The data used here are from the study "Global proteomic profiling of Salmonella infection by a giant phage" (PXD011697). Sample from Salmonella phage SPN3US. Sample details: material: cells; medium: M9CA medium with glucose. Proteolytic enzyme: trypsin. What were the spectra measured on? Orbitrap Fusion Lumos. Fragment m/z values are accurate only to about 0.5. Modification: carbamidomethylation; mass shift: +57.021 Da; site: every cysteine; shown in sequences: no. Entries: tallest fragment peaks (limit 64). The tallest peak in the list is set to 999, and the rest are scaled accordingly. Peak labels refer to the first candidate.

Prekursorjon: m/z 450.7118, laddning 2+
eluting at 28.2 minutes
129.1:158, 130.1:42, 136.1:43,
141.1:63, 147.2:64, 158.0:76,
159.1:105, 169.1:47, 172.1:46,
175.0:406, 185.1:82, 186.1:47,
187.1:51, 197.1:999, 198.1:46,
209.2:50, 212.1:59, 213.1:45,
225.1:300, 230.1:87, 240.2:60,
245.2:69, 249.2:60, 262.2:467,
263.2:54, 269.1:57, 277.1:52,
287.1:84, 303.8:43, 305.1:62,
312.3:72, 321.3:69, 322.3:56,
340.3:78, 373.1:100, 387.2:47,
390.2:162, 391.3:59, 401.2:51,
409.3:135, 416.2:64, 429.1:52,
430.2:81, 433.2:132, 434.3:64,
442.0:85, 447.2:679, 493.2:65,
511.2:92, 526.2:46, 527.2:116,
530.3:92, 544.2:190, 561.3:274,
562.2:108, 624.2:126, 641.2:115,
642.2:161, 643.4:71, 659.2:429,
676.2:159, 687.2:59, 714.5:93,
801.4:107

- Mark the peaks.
  175.0 is y1; 262.2 is y2; 390.2 is y3; 447.2 is y4; 561.3 is y5; 676.2 is y6; 225.1 is b2; 340.3 is b3; 511.2 is b5; 158.0 is y1-NH3; 245.2 is y2-NH3; 373.1 is y3-NH3; 429.1 is y4-H2O; 430.2 is y4-NH3; 544.2 is y5-NH3; 659.2 is y6-NH3; 493.2 is b5-H2O; 197.1 is a2; 391.3 is y3 iso1; 562.2 is y5 iso1

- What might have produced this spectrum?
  {"[Gln->pyro-Glu]-QLDNGQSR": 0.99}

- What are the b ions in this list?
  b2, b3 and b5.

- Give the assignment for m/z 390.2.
  For m/z 390.2, the assignment is y3: the last 3 residues (QSR), charge 1+.

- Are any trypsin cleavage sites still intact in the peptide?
  No, none.